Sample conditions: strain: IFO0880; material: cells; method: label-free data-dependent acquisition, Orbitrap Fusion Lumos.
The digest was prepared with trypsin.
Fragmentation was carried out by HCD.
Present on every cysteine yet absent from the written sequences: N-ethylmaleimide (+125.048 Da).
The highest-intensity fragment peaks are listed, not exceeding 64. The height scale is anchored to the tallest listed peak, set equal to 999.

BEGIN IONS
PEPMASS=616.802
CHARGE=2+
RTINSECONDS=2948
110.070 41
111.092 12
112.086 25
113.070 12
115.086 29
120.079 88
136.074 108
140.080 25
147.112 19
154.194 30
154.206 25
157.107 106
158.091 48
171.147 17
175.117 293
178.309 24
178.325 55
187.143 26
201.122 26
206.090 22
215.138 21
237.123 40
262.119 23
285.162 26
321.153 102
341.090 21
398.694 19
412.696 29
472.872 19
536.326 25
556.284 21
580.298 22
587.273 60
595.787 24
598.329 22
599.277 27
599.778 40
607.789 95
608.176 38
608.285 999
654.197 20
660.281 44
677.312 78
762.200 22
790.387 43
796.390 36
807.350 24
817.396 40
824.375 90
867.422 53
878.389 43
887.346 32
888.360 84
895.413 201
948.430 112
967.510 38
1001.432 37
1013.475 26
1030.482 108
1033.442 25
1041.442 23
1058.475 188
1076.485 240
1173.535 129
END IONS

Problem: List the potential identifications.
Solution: RQMFNFAYR [very high, 99%]

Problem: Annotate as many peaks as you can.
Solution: 175.12 is y1, 556.28 is y4, 817.40 is y6, 948.43 is y7, 1076.49 is y8, 285.16 is b2, 677.31 is b5, 824.38 is b6, 412.70 is b6++, 895.41 is b7, 1058.48 is b8, 157.11 is y1-H2O, 158.09 is y1-NH3, 321.15 is y2-NH3, 660.28 is b5-NH3, 807.35 is b6-NH3, 878.39 is b7-NH3, 1041.44 is b8-NH3, 867.42 is a7, 1030.48 is a8, 607.79 is precursor-H2O++, 608.29 is precursor-NH3++, 112.09 is imm R-NH3, 120.08 is imm F, 136.07 is imm Y

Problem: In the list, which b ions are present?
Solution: b2, b5, b6, b7 and b8.

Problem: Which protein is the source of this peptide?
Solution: Uncharacterized protein (FGENESH: predicted gene_5.224, A0A0K3CD47, Rhodotorula toruloides), residues 200 to 208; the same sequence is also encoded elsewhere (other genes: 1).

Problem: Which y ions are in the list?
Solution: y1, y4, y6, y7 and y8.

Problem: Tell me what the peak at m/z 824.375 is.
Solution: The ion at m/z 824.375 is b6, corresponding to the first 6 residues (RQMFNF), charge 1+.